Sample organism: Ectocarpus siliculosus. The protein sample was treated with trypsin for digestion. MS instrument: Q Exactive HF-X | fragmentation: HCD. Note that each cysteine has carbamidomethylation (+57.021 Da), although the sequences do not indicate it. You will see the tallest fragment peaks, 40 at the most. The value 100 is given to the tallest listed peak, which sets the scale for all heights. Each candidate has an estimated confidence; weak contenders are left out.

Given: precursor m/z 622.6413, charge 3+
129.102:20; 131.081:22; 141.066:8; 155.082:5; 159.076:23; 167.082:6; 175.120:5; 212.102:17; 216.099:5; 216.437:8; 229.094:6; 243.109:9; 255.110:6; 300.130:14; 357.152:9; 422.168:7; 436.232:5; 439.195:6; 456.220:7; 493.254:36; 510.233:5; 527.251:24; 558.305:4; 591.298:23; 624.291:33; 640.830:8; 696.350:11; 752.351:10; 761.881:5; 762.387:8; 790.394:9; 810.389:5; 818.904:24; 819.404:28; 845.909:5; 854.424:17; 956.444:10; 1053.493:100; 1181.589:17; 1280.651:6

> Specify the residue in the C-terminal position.
The residue is arginine (R).

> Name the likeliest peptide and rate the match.
ASAGGNQVKPGFQMGGGFR
P(correct): 99%
Other candidates: none

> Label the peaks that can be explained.
175.120 is y1, 436.232 is y4, 493.254 is y5, 624.291 is y6, 752.351 is y7, 956.444 is y9, 1053.493 is y10, 527.251 is y10++, 1181.589 is y11, 591.298 is y11++, 1280.651 is y12, 640.830 is y12++, 761.881 is y14++, 790.394 is y15++, 818.904 is y16++, 854.424 is y17++, 159.076 is b2, 696.350 is y13-NH3++, 810.389 is y16-NH3++, 845.909 is y17-NH3++, 141.066 is b2-H2O, 212.102 is b3-H2O, 131.081 is a2, 155.082 is internal PG, 216.099 is internal SAG, 229.094 is internal GGN, 243.109 is internal NQ, 300.130 is internal GNQ, 357.152 is internal GGNQ, 762.387 is y14++ isotope, 819.404 is y16++ isotope

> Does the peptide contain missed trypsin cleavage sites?
No missed cleavages.